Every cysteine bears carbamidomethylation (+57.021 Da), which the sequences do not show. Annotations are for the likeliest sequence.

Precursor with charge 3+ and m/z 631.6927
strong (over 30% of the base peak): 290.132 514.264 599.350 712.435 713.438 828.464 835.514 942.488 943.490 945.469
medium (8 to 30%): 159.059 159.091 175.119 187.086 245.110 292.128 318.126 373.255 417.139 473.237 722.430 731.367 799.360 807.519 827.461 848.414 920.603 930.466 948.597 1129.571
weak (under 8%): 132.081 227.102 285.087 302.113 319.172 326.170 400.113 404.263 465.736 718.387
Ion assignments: 848.414 -> y7 | 945.469 -> y8 +P | 473.237 -> y8++ | 722.430 -> b7 | 835.514 -> b8 +I | 948.597 -> b9 +L | 245.110 -> y2-NH3 | 807.519 -> a8 | 920.603 -> a9
Candidates:
- INRPALGILPPENFVDK (confidence 85%)
- another sequence or form (confidence 15%)
Precursor mass error: +2.3 ppm | Bonds covered: 4 of 16 | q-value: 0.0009 | From protein: 4-aminobutyrate aminotransferase, mitochondrial (Abat, P61922) | Protein positions: 126-142 | Order taken from the database: I1-G7, P11-K17

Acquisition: Sample source (organism): Mus musculus. Conditions of this sample: genotype: wild type. The proteins had been digested by trypsin. MS2 spectra: HCD, acquired on Q Exactive Plus.